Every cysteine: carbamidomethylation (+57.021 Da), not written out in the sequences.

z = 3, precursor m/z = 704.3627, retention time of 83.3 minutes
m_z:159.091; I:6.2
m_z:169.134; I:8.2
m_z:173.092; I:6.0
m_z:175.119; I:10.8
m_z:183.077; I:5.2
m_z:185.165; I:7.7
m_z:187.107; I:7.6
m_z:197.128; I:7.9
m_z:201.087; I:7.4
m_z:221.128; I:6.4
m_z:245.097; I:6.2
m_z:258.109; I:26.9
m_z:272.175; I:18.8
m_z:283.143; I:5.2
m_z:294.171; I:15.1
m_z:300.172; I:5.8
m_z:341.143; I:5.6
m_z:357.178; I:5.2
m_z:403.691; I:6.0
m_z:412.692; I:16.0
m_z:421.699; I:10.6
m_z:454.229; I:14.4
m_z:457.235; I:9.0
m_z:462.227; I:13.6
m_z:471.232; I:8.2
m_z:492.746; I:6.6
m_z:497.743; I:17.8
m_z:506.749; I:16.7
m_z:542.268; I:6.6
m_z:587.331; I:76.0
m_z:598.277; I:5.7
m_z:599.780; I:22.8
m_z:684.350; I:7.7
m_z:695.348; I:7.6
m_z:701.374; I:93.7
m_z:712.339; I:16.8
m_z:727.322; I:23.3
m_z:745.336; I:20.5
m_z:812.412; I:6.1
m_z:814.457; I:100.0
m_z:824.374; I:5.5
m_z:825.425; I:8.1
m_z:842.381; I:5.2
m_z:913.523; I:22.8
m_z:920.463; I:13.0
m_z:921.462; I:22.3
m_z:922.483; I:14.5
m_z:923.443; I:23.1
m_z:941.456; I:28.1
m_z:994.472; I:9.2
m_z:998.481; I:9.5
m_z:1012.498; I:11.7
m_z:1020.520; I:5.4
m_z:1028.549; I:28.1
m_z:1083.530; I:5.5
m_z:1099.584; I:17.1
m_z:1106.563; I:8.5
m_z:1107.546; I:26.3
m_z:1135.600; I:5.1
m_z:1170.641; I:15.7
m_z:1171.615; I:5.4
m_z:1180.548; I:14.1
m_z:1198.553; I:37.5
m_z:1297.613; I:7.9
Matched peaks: 169.134: internal-PV-CO, 173.092: a2, 175.119: y1, 183.077: b2-H2O, 197.128: internal-PV, 201.087: b2, 258.109: b3, 294.171: y5++, 341.143: b4-H2O, 357.178: internal-VAAD, 412.692: b8-H2O++, 421.699: b8++, 454.229: internal-PVAAD, 462.227: b9-H2O++, 471.232: b9++, 497.743: b10-H2O++, 506.749: b10++, 542.268: b11++, 587.331: y5, 598.277: b6-H2O, 599.780: b12++, 684.350: y6-NH3, 701.374: y6, 727.322: b7-H2O, 745.336: b7, 814.457: y7, 824.374: b8-H2O, 842.381: b8, 913.523: y8, 923.443: b9-H2O, 941.456: b9, 994.472: b10-H2O, 1012.498: b10, 1028.549: y9, 1083.530: b11, 1099.584: y10, 1170.641: y11, 1180.548: b12-H2O, 1198.553: b12, 1297.613: b13
Shortlist:
  EAGTKEEPVAADVINPMALR (high)
Mods: none
Chemical formula: C90H151N25O31S
Monoisotopic mass: 2110.0729 Da
Error: -3.1 ppm
Share of listed intensity explained: 77%
Measured neutral mass: 2110.066 Da
Residues whose order the peaks leave open: E1-A2, T4-E7, P16-L19

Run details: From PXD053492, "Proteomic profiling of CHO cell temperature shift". Sampled organism(s): Cricetulus griseus. Sample conditions: strain: CHO-K1 (monoclonal antibody producing); material: cells; medium: SFM-II; treatment: 37 °C (no shift). Proteins were cut into peptides with trypsin. Mass spectrometer: Orbitrap Eclipse. Fragmentation method: HCD.